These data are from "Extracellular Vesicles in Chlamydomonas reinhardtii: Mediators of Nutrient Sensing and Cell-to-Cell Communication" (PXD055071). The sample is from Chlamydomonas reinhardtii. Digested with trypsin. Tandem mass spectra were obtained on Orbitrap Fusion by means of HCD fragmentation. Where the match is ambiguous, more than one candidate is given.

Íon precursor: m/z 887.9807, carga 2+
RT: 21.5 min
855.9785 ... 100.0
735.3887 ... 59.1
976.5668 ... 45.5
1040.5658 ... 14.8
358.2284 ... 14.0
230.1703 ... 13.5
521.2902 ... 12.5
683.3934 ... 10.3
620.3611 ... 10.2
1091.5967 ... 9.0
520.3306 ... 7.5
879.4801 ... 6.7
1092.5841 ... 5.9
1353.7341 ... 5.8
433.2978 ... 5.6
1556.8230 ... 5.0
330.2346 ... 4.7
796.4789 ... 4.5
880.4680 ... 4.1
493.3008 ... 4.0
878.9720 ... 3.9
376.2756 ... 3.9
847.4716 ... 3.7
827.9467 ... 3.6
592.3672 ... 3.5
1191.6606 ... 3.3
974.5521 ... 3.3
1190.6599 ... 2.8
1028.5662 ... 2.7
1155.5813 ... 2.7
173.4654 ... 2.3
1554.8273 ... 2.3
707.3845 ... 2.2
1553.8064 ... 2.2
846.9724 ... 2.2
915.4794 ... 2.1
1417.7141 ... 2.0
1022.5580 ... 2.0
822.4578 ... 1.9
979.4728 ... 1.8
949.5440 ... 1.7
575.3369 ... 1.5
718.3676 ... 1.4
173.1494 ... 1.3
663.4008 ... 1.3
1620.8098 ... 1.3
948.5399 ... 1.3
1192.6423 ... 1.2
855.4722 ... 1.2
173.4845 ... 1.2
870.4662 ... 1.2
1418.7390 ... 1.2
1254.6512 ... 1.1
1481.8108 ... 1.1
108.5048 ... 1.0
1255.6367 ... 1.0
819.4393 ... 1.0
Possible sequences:
* [TMT6plex]-QYVDPM[Oxidation]IYSGK[TMT6plex]	very strong
Modified residues: a TMT 6/10/11-plex tag on the N-terminus, oxidation on M6 and a TMT 6/10/11-plex tag on K11; Molecular formula: C75[13C]8H129N15[15N]2O23S; Theoretical neutral mass: 1773.9377 Da; Precursor error: +5.1 ppm; Matched intensity: 87%; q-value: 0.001; Protein: Pherophorin domain-containing protein (CHLRE_02g095150v5, A0A2K3E1Y4); Protein's organism: Chlamydomonas reinhardtii; Stretches of unproven order: P5-M6
Marked peaks:
m/z 230.1703: intact tag
m/z 330.2346: a1
m/z 358.2284: b1
m/z 376.2756: y1
m/z 433.2978: y2
m/z 493.3008: a2
m/z 520.3306: y3
m/z 521.2902: b2
m/z 592.3672: a3
m/z 620.3611: b3
m/z 683.3934: y4
m/z 718.3676: b4-NH3
m/z 735.3887: b4
m/z 796.4789: y5
m/z 855.9785: precursor-CH4SO^2
m/z 878.9720: precursor-H2O^2
m/z 879.4801: precursor-H2O^2 M+1
m/z 915.4794: b6-CH4SO
m/z 976.5668: y7-CH4SO
m/z 979.4728: b6
m/z 1022.5580: y7-H2O
m/z 1028.5662: b7-CH4SO
m/z 1040.5658: y7
m/z 1091.5967: y8-CH4SO
m/z 1155.5813: y8
m/z 1190.6599: y9-CH4SO
m/z 1191.6606: y9-CH4SO M+1
m/z 1254.6512: y9
m/z 1255.6367: b8
m/z 1353.7341: y10-CH4SO
m/z 1417.7141: y10